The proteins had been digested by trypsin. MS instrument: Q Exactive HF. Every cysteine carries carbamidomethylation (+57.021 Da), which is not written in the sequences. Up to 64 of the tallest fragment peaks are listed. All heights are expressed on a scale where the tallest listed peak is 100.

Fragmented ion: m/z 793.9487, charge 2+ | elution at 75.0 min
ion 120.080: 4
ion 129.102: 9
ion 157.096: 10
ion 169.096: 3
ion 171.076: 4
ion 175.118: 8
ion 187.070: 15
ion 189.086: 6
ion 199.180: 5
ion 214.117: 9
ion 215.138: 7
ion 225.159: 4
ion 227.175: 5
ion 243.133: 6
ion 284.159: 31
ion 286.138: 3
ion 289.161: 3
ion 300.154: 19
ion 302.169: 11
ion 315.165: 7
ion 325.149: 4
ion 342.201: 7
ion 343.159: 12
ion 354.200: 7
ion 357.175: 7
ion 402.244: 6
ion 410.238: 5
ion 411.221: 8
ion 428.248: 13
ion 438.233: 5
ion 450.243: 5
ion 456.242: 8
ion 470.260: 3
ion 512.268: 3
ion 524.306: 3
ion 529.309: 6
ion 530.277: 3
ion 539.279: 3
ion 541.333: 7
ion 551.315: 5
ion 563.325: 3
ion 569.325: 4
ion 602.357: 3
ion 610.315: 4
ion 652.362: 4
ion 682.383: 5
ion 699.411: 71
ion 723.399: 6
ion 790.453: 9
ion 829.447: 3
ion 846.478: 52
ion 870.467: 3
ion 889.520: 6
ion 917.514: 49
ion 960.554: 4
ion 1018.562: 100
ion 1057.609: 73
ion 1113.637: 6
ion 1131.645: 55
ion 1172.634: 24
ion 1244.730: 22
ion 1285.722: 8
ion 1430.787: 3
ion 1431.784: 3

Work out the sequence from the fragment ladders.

With m/z 793.9487 and charge 2+, the precursor has a neutral mass of 1585.883 Da.

Stepping through the y ions from the C-terminus, beginning from water plus a proton (19.018):
y1 175.118: +156.100 = R
y2 289.161: +114.043 = N
y3 402.244: +113.083 = L/I
y5 602.357: +200.113 = possibly L/I + S, or T + V (order not shown)
y6 699.411: +97.054 = P
y7 846.478: +147.067 = F
y8 917.514: +71.036 = A
y9 1018.562: +101.048 = T
y10 1131.645: +113.083 = L/I
y11 1244.730: +113.085 = L/I
y13 1430.787: +186.057 = possibly A + D, or E + G (order not shown)
Delta mass, final y ion to intact peptide (MH+): 156.10 = possibly R, or G + V (order not shown)

b ladder, starting at 1.007 for a proton, read from the N-terminus:
b(n) 157.096: +156.089 = possibly R, or G + V (order not shown)
b(n) 214.117: +57.021 = G
b(n) 343.159: +129.042 = E
b(n) 456.242: +113.083 = L/I
b(n) 569.325: +113.083 = L/I

That gives [156.089 Da]GELLTAFP[200.113 Da]LNR; these steps do not settle the rest. Mass does not tell L from I, so L stands for either.

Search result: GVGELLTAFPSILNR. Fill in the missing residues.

156.089: GV, 156.090 by calculation
200.113: SI, 200.116 by calculation
Calculated mass 1585.883 Da; observed 1585.883 Da.

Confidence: confident
Matched peaks: 175.12: y1 | 289.16: y2 | 402.24: y3 | 602.36: y5 | 699.41: y6 | 846.48: y7 | 917.51: y8 | 1018.56: y9 | 1131.65: y10 | 1244.73: y11 | 1430.79: y13 | 157.10: b2 | 214.12: b3 | 343.16: b4 | 456.24: b5 | 569.33: b6 | 682.38: y6-NH3 | 829.45: y7-NH3 | 1113.64: y10-H2O | 325.15: b4-H2O | 438.23: b5-H2O | 551.32: b6-H2O | 652.36: b7-H2O | 723.40: b8-H2O | 870.47: b9-H2O | 129.10: a2 | 315.17: a4 | 428.25: a5 | 541.33: a6 | 187.07: int(GE) | 199.18: int(LL-CO) | 215.14: int(LT) | 227.18: int(LL) | 243.13: int(EL) | 286.14: int(VGE) | 300.15: int(GEL) | 120.08: Imm-F | 1431.78: y13 isotope